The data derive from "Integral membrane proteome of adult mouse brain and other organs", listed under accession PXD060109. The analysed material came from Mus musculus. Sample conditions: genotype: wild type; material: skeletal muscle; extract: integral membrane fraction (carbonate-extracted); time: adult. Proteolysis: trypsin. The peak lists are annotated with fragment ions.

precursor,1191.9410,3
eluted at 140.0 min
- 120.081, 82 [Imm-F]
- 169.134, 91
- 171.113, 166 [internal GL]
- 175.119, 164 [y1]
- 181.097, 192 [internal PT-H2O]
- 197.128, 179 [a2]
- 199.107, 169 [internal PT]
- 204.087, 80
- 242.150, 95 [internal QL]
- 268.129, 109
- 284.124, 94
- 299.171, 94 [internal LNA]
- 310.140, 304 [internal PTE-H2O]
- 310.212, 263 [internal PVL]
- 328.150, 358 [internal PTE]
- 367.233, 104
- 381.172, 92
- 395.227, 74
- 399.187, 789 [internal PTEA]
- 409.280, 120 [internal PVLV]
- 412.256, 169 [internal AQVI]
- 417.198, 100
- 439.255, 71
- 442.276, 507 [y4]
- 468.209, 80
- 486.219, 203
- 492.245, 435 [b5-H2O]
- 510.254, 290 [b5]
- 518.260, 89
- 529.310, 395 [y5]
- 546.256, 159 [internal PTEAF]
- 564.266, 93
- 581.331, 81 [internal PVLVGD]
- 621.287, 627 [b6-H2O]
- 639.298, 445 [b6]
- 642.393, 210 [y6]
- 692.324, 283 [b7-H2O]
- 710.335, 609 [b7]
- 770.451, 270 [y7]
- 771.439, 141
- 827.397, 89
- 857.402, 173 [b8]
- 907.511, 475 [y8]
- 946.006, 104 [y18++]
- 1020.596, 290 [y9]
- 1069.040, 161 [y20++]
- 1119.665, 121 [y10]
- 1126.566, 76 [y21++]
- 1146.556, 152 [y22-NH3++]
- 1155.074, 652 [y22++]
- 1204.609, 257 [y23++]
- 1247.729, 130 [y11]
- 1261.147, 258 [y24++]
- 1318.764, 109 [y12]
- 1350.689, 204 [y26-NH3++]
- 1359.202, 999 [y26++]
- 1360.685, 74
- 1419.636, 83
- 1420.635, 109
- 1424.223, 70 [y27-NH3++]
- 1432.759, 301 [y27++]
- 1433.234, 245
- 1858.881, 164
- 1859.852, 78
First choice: [Gln->pyro-Glu]-QLSPTEAFPVLVGDMDNSGSLNAQVIHQLSPGLR
Certainty: confident
Chemical formula: C156H249N43O51S; Theoretical neutral mass: 3572.7933 Da; Mass error: +2.2 ppm; Matched intensity: 84%; Cleavages seen: 20 of 33; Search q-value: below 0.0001; Organism: Mus musculus